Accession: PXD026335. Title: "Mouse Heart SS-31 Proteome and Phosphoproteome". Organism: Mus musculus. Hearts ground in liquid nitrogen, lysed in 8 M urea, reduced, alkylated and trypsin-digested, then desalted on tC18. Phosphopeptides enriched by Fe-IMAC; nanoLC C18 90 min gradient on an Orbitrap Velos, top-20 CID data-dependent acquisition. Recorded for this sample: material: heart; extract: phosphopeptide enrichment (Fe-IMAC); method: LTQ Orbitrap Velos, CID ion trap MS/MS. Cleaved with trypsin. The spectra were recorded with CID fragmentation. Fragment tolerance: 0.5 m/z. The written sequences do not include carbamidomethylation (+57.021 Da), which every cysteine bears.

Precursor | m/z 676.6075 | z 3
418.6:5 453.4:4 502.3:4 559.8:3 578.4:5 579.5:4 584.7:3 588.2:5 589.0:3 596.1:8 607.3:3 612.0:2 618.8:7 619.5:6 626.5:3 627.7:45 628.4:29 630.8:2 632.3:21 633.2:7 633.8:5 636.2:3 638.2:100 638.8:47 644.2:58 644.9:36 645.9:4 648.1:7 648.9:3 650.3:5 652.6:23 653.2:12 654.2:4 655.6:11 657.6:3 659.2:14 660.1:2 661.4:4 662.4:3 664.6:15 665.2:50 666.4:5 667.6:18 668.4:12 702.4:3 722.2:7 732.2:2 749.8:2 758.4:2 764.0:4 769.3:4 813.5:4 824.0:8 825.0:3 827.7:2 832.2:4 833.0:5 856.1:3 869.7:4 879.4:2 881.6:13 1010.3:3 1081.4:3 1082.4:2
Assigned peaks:
| m/z | ion |
|---|---|
| 644.2 | p-H3PO4+++ |
| 632.3 | b_11++ |
| 881.6 | y_15++ |
| 653.2 | y_12-H3PO4++ |
| 596.1 | y_11-H3PO4++ |
| 824.0 | y_14++ |
| 722.2 | b_6-H2O |
| 502.3 | y_8++ |
| 607.3 | b_5-H2O |
| 702.4 | y_12++ |
| 559.8 | y_9++ |
Peptide matches:
1. EHDNEDLGDS(ph)AENHLPR (confident)
PTMs: phosphorylation on S10
Error: -0.6 ppm
Backbone bonds with an ion: 6 of 16
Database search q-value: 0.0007
Source protein: Histidine-rich calcium-binding protein (Hrc, Q9WVE4)
Species: Mus musculus
Measured neutral mass: 2026.801 Da